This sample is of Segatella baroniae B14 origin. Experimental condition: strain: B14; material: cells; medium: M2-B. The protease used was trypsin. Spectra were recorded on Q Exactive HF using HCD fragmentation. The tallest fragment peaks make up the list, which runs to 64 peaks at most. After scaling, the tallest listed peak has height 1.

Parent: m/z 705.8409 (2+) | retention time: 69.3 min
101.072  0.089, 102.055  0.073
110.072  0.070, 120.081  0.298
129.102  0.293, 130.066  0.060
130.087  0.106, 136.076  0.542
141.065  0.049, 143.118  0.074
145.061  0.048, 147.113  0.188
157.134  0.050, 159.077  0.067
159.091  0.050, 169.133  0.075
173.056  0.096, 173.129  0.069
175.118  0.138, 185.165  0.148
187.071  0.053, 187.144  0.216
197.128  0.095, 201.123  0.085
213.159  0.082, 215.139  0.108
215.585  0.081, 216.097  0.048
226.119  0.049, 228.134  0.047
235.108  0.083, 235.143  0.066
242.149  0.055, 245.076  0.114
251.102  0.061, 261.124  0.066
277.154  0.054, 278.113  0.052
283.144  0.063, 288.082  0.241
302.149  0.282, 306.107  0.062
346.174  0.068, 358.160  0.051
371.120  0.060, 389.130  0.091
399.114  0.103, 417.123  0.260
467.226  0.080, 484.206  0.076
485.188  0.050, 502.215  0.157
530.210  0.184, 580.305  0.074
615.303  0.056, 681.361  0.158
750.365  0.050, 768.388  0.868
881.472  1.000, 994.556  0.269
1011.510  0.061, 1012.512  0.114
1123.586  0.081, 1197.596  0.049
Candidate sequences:
1) N[Deamidated]GDEIISTLYER	very strong
Monoisotopic mass: 1409.6674 Da
Precursor mass error: -0.1 ppm
Source protein: DNA-directed RNA polymerase subunit beta' (rpoC, D8E067)
Protein's organism: Segatella baroniae
Observed mass: 1409.667 Da
Order taken from the database: N1-G2, Y10-E11
Peak labels: 102.055 (imm. E); 136.076 (imm. Y); 145.061 (a2); 173.056 (b2); 173.129 (int IS-28); 175.118 (y1); 187.144 (int TL-28); 197.128 (int TL-18); 201.123 (int IS); 215.139 (int TL); 245.076 (int DE); 277.154 (int LY); 288.082 (b3); 358.160 (int DEI); 389.130 (a4); 399.114 (b4-18); 417.123 (b4); 467.226 (y3); 502.215 (a5); 530.210 (b5); 580.305 (y4); 681.361 (y5); 750.365 (y6-18); 768.388 (y6); 881.472 (y7); 994.556 (y8); 1123.586 (y9)